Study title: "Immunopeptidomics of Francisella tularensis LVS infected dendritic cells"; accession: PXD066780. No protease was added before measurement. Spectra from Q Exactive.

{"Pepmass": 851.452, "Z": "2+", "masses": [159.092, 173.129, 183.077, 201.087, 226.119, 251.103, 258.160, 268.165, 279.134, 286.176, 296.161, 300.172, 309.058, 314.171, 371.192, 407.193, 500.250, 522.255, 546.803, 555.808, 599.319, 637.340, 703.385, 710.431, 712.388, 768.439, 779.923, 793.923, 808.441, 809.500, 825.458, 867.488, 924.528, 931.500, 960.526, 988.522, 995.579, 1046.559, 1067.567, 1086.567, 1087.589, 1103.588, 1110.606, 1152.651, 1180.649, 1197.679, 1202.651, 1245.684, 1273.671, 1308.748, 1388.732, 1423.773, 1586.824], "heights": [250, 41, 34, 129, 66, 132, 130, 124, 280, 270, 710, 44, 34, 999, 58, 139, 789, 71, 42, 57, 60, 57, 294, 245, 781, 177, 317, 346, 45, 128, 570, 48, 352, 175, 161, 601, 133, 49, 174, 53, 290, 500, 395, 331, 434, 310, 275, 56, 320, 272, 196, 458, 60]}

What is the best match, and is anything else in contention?
1. (ac)-ASIWVGPRGTIKDYP	99%

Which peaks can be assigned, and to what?
279.134 y2+ | 522.255 y4+ | 1046.559 y9+ | 1103.588 y10+ | 1202.651 y11+ | 1388.732 y12+ | 201.087 b2+ | 314.171 b3+ | 500.250 b4+ | 599.319 b5+ | 1067.567 b10+ | 1180.649 b11+ | 1308.748 b12+ | 1423.773 b13+ | 712.388 b13++ | 1586.824 b14+ | 793.923 b14++ | 931.500 y8-H2O+ | 1086.567 y10-NH3+ | 183.077 b2-H2O+ | 296.161 b3-H2O+ | 703.385 b13-H2O++ | 286.176 a3+ | 1152.651 a11+ | 300.172 internal IW | 407.193 internal KDY | 159.092 immonium W